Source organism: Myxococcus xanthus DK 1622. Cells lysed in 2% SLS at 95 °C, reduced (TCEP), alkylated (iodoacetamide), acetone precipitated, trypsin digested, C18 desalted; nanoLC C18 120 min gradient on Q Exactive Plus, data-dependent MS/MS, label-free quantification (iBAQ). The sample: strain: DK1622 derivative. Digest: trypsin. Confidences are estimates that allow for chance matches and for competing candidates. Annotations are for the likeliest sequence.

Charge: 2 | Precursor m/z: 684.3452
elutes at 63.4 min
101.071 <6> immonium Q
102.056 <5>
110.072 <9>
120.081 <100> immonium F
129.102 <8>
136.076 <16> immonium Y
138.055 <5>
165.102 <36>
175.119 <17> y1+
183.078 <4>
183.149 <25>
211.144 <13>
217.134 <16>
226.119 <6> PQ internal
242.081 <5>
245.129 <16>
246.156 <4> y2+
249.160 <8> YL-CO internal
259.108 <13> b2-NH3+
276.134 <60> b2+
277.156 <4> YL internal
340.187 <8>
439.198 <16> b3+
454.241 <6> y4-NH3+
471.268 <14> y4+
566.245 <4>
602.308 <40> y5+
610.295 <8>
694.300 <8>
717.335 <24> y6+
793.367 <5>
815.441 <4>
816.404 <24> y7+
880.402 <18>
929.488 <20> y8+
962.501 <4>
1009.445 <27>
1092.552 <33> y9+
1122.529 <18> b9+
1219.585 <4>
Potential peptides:
* FQYLVDMPQAR - confident
Modifications: none
Calculated mass: 1366.6704 Da
Precursor mass error: +4.0 ppm
Intensity explained: 65%
Organism: Myxococcus xanthus
Precursor neutral mass: 1366.676 Da